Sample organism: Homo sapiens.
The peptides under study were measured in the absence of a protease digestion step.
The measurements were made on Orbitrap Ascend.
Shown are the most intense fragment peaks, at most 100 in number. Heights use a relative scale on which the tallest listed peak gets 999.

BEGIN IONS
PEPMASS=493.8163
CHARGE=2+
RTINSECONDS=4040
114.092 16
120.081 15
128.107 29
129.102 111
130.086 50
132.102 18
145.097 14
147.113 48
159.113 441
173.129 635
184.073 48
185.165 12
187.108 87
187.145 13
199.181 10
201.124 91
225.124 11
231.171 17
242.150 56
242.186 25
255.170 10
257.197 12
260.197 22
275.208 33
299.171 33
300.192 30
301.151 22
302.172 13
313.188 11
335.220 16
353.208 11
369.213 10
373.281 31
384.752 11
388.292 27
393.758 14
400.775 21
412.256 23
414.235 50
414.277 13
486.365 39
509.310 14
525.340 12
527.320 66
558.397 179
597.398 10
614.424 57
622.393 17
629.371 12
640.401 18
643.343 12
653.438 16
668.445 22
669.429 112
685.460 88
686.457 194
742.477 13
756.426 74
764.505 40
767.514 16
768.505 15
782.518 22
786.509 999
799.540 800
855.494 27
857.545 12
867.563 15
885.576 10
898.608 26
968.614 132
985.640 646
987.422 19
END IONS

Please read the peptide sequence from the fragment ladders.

Precursor m/z 493.8163 at 2+ works out to 985.618 Da neutral mass.

y ions, from the C-terminus, starting at water plus a proton (19.018):
y1 147.113: +128.095 = K
y2 260.197: +113.084 = L/I
y3 373.281: +113.084 = L/I
y4 486.365: +113.084 = L/I
y5 614.424: +128.059 = Q
y6 685.460: +71.036 = A
y7 786.509: +101.049 = T
y8 885.576: +99.067 = V
Last y -> MH+ (whole peptide): 101.05 = T

b series from the N-terminal end, starting value H+ (1.007):
b2 201.124: +200.117 = maybe L/I + S, or T + V; order not shown
b3 302.172: +101.048 = T

With a calculated mass of 985.617 Da, TVTAQILLK is the matched peptide. The ladders do not distinguish L from I.

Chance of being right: 99%
Labelled peaks: 129.102 -> y1-H2O, 130.086 -> y1-NH3, 147.113 -> y1, 173.129 -> a2, 201.124 -> b2, 242.186 -> y2-H2O, 260.197 -> y2, 301.151 -> int. TAQ, 302.172 -> b3, 313.188 -> int. AQI, 373.281 -> y3, 384.752 -> y7-H2O(2+), 393.758 -> y7(2+), 414.235 -> int. TAQI, 486.365 -> y4, 597.398 -> y5-NH3, 614.424 -> y5, 685.460 -> y6, 768.505 -> y7-H2O, 786.509 -> y7, 867.563 -> y8-H2O, 885.576 -> y8
Likely co-fragmented peptide: SVLQGLLKK (2+, m/z 493.32): 187.108 -> b2, 275.208 -> y2, 300.192 -> b3, 388.292 -> y3, 558.397 -> y5, 686.457 -> y6, 799.540 -> y7, 898.608 -> y8